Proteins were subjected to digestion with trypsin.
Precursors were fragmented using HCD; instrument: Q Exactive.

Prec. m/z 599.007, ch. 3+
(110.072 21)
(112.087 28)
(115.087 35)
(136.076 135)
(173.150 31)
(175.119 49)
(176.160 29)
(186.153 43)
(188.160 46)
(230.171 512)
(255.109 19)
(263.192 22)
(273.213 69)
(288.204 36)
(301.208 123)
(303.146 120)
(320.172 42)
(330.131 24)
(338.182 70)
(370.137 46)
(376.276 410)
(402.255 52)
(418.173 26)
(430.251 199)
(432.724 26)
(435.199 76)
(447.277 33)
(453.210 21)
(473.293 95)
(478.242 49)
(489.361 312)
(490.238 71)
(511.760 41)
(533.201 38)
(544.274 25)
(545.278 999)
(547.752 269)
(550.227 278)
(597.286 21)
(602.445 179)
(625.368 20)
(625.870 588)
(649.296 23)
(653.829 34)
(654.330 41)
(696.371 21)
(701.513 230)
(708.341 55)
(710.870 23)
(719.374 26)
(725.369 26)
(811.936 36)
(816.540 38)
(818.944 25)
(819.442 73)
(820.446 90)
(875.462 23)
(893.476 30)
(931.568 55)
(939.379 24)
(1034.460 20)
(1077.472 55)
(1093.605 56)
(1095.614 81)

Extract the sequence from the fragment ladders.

Precursor at m/z 599.007 and 3+, hence neutral mass 1793.999 Da.

y ions, from the C-terminus, starting at water plus a proton (19.018):
y1 376.276: +357.258 = K(+229.16)
y2 489.361: +113.085 = L/I
y3 602.445: +113.084 = L/I
y4 701.513: +99.068 = V
y5 816.540: +115.027 = D
y6 931.568: +115.028 = D
Delta mass, final y ion to intact peptide (MH+): 863.44 = a gap (residues unknown)

Result: (863.44 Da)DDVLLK[TMT6plex], incomplete where a mass is shown. Leu and Ile weigh the same, so both are written L.

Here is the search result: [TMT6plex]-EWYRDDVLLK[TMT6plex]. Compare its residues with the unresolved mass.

The gap of 863.44 is [TMT6plex]-EWYR, calculated 863.449.
Whole peptide: calculated 1794.008 Da, measured 1793.999.

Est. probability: 0.90
Interpreted peaks: {"112.087": "R-NH3 immonium", "136.076": "Y immonium", "230.171": "intact tag", "330.131": "internal-DDV", "376.276": "y(1)+", "435.199": "internal-YRD", "489.361": "y(2)+", "550.227": "internal-YRDD", "602.445": "y(3)+", "625.870": "y(8)++", "701.513": "y(4)+", "816.540": "y(5)+", "931.568": "y(6)+"}